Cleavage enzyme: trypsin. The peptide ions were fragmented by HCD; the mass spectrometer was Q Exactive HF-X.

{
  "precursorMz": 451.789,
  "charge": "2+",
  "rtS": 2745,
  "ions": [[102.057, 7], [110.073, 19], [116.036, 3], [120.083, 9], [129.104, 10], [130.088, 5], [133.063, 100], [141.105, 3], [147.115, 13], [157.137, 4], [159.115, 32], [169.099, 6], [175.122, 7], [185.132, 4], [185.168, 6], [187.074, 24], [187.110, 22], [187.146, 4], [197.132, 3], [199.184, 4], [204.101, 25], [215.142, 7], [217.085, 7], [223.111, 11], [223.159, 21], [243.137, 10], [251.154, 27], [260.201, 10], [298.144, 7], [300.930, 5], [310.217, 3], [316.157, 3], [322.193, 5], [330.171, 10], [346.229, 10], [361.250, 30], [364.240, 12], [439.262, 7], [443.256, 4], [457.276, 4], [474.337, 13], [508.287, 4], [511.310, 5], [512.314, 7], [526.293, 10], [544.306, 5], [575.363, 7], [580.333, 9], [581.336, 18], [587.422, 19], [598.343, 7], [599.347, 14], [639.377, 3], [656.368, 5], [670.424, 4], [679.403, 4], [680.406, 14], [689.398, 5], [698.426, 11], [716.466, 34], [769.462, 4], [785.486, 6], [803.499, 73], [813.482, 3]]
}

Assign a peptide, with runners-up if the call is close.
1. VSELITLK: confident, 99%

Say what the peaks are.
147.115 y1, 260.201 y2, 361.250 y3, 474.337 y4, 587.422 y5, 716.466 y6, 803.499 y7, 187.110 b2, 316.157 b3, 129.104 y1-H2O, 130.088 y1-NH3, 785.486 y7-H2O, 169.099 b2-H2O, 298.144 b3-H2O, 159.115 a2, 330.171 internal-SEL, 443.256 internal-SELI, 457.276 internal-ELIT, 102.057 imm E

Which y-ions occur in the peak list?
y1, y2, y3, y4, y5, y6 and y7.

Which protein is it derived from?
Tyrosine recombinase XerD (ripX, A0A2X0PWZ1, Brochothrix thermosphacta), residues 150 to 157; number of other genes with the same peptide: 1.

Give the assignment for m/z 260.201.
The m/z 260.201 peak is y2, meaning the last 2 residues (LK), charge 1+.

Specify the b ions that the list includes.
b2 and b3.